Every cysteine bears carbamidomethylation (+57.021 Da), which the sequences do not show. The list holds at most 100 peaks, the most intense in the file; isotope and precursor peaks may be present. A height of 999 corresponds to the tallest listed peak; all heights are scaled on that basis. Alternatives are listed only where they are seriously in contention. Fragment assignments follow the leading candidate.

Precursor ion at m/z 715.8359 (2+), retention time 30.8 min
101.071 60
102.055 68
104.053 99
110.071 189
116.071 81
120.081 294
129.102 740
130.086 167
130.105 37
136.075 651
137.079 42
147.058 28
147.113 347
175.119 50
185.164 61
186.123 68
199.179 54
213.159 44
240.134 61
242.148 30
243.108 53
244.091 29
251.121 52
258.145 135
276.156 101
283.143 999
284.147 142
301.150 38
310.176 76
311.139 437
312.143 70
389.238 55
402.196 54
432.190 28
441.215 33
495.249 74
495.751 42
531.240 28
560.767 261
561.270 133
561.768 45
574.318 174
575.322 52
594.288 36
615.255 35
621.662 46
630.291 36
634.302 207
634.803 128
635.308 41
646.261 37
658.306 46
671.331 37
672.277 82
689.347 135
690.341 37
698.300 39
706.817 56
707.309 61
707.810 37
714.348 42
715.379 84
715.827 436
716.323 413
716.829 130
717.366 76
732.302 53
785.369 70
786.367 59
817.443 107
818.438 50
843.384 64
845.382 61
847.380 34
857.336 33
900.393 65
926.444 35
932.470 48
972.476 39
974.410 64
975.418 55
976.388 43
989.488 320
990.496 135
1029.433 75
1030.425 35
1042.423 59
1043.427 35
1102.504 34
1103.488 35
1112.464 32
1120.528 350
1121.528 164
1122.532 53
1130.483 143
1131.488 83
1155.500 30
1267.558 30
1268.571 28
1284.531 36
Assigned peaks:
m/z 283.143: a2
m/z 129.102: y1-H2O
m/z 136.075: imm. Y
m/z 311.139: b2
m/z 1120.528: y10
m/z 147.113: y1
m/z 989.488: y9
m/z 120.081: imm. F
m/z 560.767: y10++
m/z 634.302: y11++
m/z 574.318: y5
m/z 130.086: y1-NH3
m/z 1121.528: y10 isotope
m/z 284.147: a2 isotope
m/z 990.496: y9 isotope
m/z 258.145: y2-H2O
m/z 689.347: y6
m/z 561.270: y10++ isotope
m/z 634.803: y11++ isotope
m/z 817.443: y7
m/z 276.156: y2
m/z 104.053: imm. M
m/z 495.249: y9++
m/z 312.143: b2 isotope
m/z 102.055: imm. E
m/z 707.309: precursor-NH3++
m/z 101.071: imm. Q
m/z 1042.423: b9
m/z 706.817: precursor-H2O++
m/z 389.238: y3
m/z 1122.532: y10 2nd isotope
m/z 575.322: y5 isotope
m/z 932.470: y8
m/z 561.768: y10++ 2nd isotope
m/z 495.751: y9++ isotope
m/z 137.079: imm. Y isotope
m/z 635.308: y11++ 2nd isotope
m/z 972.476: y9-NH3
m/z 301.150: GDK internal
m/z 707.810: precursor-NH3++ isotope
m/z 130.105: y1-H2O isotope
m/z 671.331: y6-H2O
m/z 1043.427: b9 isotope
m/z 1103.488: y10-NH3
m/z 1102.504: y10-H2O
m/z 857.336: b7
m/z 242.148: QL internal
m/z 1155.500: b10
m/z 432.190: MGDK internal
Proposed peptides:
  YFMGDKDGQLEK, probability 99%
Modified residues: none | Formula: C63H95N15O21S | Error: +1.7 ppm | Bonds covered: 10 of 11 | Neutral mass: 1429.657 Da | Order not shown by the fragments: G8-Q9

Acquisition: Sample from Homo sapiens. MS2 fragmentation method: HCD.